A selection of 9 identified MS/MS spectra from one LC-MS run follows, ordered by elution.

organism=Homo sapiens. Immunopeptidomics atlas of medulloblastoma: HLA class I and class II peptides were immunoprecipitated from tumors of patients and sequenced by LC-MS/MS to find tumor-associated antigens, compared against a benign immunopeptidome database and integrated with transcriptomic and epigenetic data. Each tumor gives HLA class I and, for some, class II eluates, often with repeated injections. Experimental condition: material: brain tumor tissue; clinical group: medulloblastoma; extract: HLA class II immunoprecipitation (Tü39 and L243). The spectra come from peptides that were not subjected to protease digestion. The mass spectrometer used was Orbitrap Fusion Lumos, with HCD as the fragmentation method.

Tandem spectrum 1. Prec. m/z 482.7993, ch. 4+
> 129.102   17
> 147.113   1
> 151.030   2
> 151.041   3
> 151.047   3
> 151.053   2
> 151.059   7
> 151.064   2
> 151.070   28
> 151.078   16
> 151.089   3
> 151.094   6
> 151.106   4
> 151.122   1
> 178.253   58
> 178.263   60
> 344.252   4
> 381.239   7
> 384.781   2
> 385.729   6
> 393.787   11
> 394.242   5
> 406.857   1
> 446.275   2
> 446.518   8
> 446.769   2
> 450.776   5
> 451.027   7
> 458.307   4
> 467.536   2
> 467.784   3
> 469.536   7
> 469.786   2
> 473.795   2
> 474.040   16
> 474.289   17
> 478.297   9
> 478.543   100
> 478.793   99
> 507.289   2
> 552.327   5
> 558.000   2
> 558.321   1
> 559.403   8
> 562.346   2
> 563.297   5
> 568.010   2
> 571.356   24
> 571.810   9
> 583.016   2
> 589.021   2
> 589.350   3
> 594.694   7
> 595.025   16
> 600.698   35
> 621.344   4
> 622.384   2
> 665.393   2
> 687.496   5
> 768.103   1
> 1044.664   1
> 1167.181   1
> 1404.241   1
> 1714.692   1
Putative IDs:
#1 KVRKSSTPEEVKKRKK - 0.99
Monoisotopic mass: 1927.1691 Da; Intensity explained: 56%; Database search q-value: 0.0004; Protein match: Cofilin-1 (CFL1, P23528); Protein positions: 19-34; Measured neutral mass: 1927.168 Da; Order not fixed by the main ion series: V2-S5, S6-T7, P8-E9, K13-K15
Ions assigned:
129.102: y(1)-H2O
147.113: y(1)
344.252: y(5)^2+
381.239: y(9)^3+
385.729: b(7)-NH3^2+
393.787: y(6)^2+
394.242: b(7)^2+
450.776: y(15)^4+
451.027: y(15)^4+ M+1
458.307: y(7)^2+
478.297: parent-H2O^4+
478.543: parent-NH3^4+
478.793: parent-NH3^4+ M+1
507.289: b(9)^2+
559.403: y(4)
562.346: y(9)-H2O^2+
563.297: b(10)-NH3^2+
571.356: y(9)^2+
571.810: b(10)^2+
594.694: b(15)^3+
600.698: y(15)^3+
621.344: b(11)^2+
665.393: y(11)^2+
687.496: y(5)

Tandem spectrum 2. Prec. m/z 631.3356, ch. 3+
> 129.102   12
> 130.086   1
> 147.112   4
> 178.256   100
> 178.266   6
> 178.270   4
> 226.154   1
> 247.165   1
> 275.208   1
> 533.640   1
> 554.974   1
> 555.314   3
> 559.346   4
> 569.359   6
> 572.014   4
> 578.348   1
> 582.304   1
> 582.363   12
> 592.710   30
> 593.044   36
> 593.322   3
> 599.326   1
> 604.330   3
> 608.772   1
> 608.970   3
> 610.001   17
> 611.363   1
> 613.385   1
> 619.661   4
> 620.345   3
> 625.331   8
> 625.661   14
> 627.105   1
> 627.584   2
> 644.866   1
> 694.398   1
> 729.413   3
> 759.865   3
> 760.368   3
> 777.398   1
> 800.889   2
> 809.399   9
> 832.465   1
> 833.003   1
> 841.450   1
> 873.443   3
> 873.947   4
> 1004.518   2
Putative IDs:
#1 NDM(ox)KVRKSSTPEEVKK - 0.99
Monoisotopic mass: 1890.9833 Da; Intensity explained: 29%; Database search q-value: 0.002; Protein match: Cofilin-1 (CFL1, P23528); Protein positions: 16-31; Measured neutral mass: 1890.985 Da; Order not fixed by the main ion series: M3-K4, S8-T10, P11-E13
Ions assigned:
129.102: y(1)-H2O
130.086: y(1)-NH3
147.112: y(1)
275.208: y(2)
554.974: y(14)^3+
593.322: y(15)^3+
610.001: parent-CH4SO^3+
625.331: parent-H2O^3+
625.661: parent-NH3^3+
644.866: y(11)^2+
694.398: y(12)^2+
729.413: y(6)
759.865: b(13)^2+
760.368: b(6)
800.889: b(14)-NH3^2+
809.399: b(14)^2+
873.443: b(15)^2+
873.947: b(15)^2+ M+1
1004.518: y(9)

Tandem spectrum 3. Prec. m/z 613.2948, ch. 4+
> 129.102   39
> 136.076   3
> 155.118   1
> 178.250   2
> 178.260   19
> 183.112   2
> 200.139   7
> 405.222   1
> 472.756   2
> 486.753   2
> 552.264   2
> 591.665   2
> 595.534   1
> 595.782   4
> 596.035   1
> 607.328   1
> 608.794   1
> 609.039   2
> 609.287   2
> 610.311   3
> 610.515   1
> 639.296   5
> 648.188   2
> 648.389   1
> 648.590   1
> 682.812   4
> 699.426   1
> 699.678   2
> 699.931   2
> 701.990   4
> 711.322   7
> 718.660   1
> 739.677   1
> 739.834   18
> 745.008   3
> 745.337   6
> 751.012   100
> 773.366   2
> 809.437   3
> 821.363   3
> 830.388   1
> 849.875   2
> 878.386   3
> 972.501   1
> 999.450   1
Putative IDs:
#1 AKPRNQGGYGGSSSSSSYGSGRRF - 0.99
Monoisotopic mass: 2449.1483 Da; Intensity explained: 64%; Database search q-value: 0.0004; Measured neutral mass: 2449.150 Da; Order not fixed by the main ion series: R4-Q6, S15-F24
Ions assigned:
136.076: imm Y
183.112: b(2)-NH3
200.139: b(2)
405.222: b(8)^2+
486.753: b(9)^2+
552.264: y(10)^2+
595.534: y(23)^4+
595.782: y(11)^2+
608.794: parent-H2O^4+
609.039: parent-NH3^4+
609.287: parent-NH3^4+ M+1
639.296: y(12)^2+
682.812: y(13)^2+
711.322: y(14)^2+
718.660: y(21)^3+
739.834: y(15)^2+
751.012: y(22)^3+
809.437: b(8)
821.363: y(16)^2+
849.875: y(17)^2+
878.386: y(18)^2+
972.501: b(9)

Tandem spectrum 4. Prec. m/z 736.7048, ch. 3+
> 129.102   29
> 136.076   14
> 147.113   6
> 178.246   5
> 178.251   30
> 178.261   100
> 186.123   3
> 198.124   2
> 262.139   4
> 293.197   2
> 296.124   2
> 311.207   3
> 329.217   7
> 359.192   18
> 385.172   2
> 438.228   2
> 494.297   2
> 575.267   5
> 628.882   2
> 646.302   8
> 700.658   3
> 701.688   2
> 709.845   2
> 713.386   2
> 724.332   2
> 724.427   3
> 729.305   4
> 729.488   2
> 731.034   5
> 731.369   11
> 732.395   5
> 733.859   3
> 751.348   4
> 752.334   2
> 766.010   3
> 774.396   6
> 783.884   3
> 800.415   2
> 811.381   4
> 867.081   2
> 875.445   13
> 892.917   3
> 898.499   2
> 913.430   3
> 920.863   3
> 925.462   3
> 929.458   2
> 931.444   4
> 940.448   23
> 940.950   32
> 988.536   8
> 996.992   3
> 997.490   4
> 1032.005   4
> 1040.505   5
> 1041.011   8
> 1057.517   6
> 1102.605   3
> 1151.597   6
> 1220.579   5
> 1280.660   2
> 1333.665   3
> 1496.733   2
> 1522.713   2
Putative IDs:
#1 KSLPSEASEQYLTKASEPDK - 0.99
Monoisotopic mass: 2207.0958 Da; Intensity explained: 56%; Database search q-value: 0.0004; Protein match: Neuronal cell adhesion molecule (NRCAM, Q92823); Protein positions: 729-748; Measured neutral mass: 2207.093 Da; Order not fixed by the main ion series: P4-E6, S16-E17
Ions assigned:
129.102: y(1)-H2O
136.076: imm Y
147.113: y(1)
198.124: b(2)-H2O
262.139: y(2)
311.207: b(3)-H2O
329.217: b(3)
359.192: y(3)
385.172: int. PSEA
438.228: y(8)^2+
575.267: y(5)
646.302: y(6)
713.386: b(7)
731.034: parent-NH3^3+
731.369: parent-NH3^3+ M+1
774.396: y(7)
783.884: y(14)^2+
800.415: b(8)
875.445: y(8)
925.462: b(17)^2+
929.458: b(9)
931.444: y(17)-H2O^2+
940.448: y(17)^2+
940.950: y(17)^2+ M+1
988.536: y(9)
996.992: y(18)^2+
997.490: y(18)^2+ M+1
1032.005: y(19)-NH3^2+
1040.505: y(19)^2+
1041.011: y(19)^2+ M+1
1057.517: b(10)
1151.597: y(10)
1220.579: b(11)
1333.665: b(12)

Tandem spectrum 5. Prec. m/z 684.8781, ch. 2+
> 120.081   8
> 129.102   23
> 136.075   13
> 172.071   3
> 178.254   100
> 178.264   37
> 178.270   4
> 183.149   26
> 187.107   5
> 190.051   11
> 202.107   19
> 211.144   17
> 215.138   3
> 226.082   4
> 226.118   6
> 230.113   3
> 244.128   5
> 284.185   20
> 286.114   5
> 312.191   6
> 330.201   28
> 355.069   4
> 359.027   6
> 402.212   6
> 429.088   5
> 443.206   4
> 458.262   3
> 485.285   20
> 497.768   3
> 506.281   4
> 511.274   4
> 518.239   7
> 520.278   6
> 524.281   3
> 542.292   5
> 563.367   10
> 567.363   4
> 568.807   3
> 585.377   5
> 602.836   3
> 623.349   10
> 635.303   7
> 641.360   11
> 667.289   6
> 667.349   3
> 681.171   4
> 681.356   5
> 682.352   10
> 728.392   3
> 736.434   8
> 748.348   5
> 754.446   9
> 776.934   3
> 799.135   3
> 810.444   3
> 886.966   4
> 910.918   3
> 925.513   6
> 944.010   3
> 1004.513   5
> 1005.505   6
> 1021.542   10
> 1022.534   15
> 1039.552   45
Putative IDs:
#1 ENGKLVINGNPIT - 0.99
Monoisotopic mass: 1367.7409 Da; Intensity explained: 29%; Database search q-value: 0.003; Protein match: Glyceraldehyde-3-phosphate dehydrogenase (GAPDH, P04406); Protein positions: 63-75; Measured neutral mass: 1367.742 Da; Order not fixed by the main ion series: E1-L5, N8-G9, I12-T13
Ions assigned:
215.138: y(2)-H2O
226.082: b(2)-H2O
286.114: int. NGN
312.191: y(3)-H2O
330.201: y(3)
511.274: b(10)-H2O^2+
520.278: b(10)^2+
524.281: b(5)-H2O
542.292: b(5)
568.807: b(11)^2+
623.349: b(6)-H2O
641.360: b(6)
728.392: y(7)
736.434: b(7)-H2O
754.446: b(7)
925.513: b(9)
1021.542: b(10)-H2O
1022.534: b(10)-NH3
1039.552: b(10)

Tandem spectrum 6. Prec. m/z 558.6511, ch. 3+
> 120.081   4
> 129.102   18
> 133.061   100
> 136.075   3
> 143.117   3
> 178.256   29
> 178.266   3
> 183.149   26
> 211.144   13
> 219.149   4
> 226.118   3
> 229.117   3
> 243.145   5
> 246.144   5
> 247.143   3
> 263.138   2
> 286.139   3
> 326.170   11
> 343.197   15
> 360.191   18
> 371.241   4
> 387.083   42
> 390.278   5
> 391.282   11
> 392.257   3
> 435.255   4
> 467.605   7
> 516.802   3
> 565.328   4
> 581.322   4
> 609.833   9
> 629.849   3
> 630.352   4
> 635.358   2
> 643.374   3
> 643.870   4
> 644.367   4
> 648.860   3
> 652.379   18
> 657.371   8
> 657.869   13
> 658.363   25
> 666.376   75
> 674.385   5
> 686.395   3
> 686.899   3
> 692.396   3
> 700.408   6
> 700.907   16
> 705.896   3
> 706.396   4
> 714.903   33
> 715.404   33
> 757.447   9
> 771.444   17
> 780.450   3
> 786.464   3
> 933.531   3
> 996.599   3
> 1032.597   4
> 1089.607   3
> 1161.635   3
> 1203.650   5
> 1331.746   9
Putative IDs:
#1 KNKTWKFVEGLPIN - 0.99
Monoisotopic mass: 1672.9301 Da; Intensity explained: 64%; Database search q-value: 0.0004; Protein match: Malate dehydrogenase, cytoplasmic (MDH1, P40925); Protein positions: 293-306; Measured neutral mass: 1672.931 Da; Order not fixed by the main ion series: K1-N2, T4-W5
Ions assigned:
120.081: imm F
133.061: y(1)
183.149: int. LP-CO
211.144: int. LP
219.149: int. FV-CO
226.118: b(2)-NH3
229.117: y(2)-NH3
243.145: b(2)
246.144: y(2)
247.143: int. FV
286.139: int. VEG
326.170: y(3)-NH3
343.197: y(3)
371.241: b(3)
516.802: b(8)^2+
581.322: b(9)^2+
609.833: b(10)^2+
657.371: b(11)-H2O^2+
657.869: b(11)-NH3^2+
658.363: b(5)
666.376: b(11)^2+
705.896: b(12)-H2O^2+
706.396: b(12)-NH3^2+
714.903: b(12)^2+
715.404: b(12)^2+ M+1
771.444: b(13)^2+
786.464: b(6)
933.531: b(7)
1032.597: b(8)
1161.635: b(9)
1331.746: b(11)

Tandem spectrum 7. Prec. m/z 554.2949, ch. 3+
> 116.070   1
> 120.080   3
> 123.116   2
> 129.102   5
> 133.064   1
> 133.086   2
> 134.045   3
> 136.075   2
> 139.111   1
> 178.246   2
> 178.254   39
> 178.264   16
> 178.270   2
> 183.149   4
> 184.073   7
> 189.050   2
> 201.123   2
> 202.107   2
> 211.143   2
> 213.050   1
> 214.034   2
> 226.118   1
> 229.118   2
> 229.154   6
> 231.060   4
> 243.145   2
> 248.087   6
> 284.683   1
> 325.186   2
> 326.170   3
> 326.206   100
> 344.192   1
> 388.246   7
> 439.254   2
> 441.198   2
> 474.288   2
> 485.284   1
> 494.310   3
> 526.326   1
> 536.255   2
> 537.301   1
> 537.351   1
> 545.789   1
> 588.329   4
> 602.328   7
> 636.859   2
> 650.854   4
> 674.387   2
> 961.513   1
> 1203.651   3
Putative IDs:
#1 NKTWKFVEGLPIND - 0.90
Monoisotopic mass: 1659.8621 Da; Intensity explained: 14%; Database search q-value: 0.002; Protein match: Malate dehydrogenase, cytoplasmic (MDH1, P40925); Protein positions: 294-307; Measured neutral mass: 1659.863 Da; Order not fixed by the main ion series: N1-K2, W4-G9
Ions assigned:
120.080: imm F
134.045: y(1)
226.118: b(2)-NH3
231.060: y(2)-NH3
243.145: b(2)
248.087: y(2)
344.192: b(3)
441.198: y(4)-NH3
545.789: b(9)^2+
602.328: b(10)^2+
650.854: b(11)^2+
1203.651: b(10)

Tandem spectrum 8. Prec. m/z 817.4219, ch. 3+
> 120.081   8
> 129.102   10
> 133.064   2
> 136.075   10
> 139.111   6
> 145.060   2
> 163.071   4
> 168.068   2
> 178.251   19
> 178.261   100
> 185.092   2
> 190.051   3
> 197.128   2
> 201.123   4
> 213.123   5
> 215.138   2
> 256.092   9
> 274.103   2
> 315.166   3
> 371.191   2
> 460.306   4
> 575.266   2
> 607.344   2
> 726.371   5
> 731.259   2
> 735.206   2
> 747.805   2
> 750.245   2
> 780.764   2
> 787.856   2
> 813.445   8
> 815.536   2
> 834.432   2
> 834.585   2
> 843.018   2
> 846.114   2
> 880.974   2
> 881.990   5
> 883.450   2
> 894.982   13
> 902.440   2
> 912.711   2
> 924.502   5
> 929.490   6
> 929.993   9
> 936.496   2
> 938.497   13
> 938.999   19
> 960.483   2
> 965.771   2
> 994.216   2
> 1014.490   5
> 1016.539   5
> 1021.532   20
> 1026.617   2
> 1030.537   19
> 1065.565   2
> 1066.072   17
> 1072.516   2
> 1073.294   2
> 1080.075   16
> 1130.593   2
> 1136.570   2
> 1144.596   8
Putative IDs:
#1 WSRPQAPITGYRIVYSPSVEGS - 0.90
Monoisotopic mass: 2449.2390 Da; Intensity explained: 38%; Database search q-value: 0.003; Protein match: Fibronectin (FN1, P02751); Protein positions: 831-852; Measured neutral mass: 2449.244 Da; Order not fixed by the main ion series: W1-A6, P7-I8, T9-V14, P17-S18, G21-S22
Ions assigned:
136.075: imm Y
145.060: y(2)-H2O
163.071: y(2)
274.103: y(3)-H2O
371.191: int. SPSV
575.266: y(6)
726.371: b(6)
813.445: b(14)^2+
894.982: b(15)^2+
929.490: b(16)-H2O^2+
929.993: b(16)-NH3^2+
936.496: b(8)
938.497: b(16)^2+
938.999: b(16)^2+ M+1
1021.532: b(18)-H2O^2+
1030.537: b(18)^2+
1080.075: b(19)^2+
1144.596: b(20)^2+

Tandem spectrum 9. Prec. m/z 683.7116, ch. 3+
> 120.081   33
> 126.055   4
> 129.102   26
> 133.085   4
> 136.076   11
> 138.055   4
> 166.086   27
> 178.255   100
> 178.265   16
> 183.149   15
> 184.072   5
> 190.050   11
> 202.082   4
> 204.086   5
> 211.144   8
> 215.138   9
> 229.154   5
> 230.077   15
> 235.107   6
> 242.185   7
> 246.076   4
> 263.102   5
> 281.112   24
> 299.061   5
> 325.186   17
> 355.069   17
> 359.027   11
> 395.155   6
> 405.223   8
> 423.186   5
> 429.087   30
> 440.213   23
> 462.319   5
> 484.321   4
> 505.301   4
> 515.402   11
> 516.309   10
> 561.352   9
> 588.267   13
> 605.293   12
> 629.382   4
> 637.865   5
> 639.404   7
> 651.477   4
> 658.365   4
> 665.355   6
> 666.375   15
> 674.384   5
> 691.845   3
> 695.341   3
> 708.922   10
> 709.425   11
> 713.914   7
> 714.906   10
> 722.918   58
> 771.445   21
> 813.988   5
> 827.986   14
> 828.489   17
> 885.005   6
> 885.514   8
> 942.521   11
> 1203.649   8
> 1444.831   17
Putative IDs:
#1 IKNKTWKFVEGLPINDF - 0.99
Monoisotopic mass: 2048.1095 Da; Intensity explained: 44%; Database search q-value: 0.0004; Protein match: Malate dehydrogenase, cytoplasmic (MDH1, P40925); Protein positions: 292-308; Measured neutral mass: 2048.113 Da; Order not fixed by the main ion series: I1-K2, N3-K4, T5-W6, K7-E10, P13-I14
Ions assigned:
120.081: imm F
166.086: y(1)
242.185: b(2)
263.102: y(2)-H2O
281.112: y(2)
325.186: int. PIN
395.155: y(3)
440.213: int. PIND
484.321: b(4)
588.267: y(5)-NH3
605.293: y(5)
637.865: b(10)^2+
666.375: b(11)^2+
713.914: b(12)-H2O^2+
722.918: b(12)^2+
771.445: b(6)
827.986: b(14)^2+
828.489: b(14)^2+ M+1
885.005: b(15)^2+
885.514: b(15)^2+ M+1
942.521: b(16)^2+
1444.831: b(12)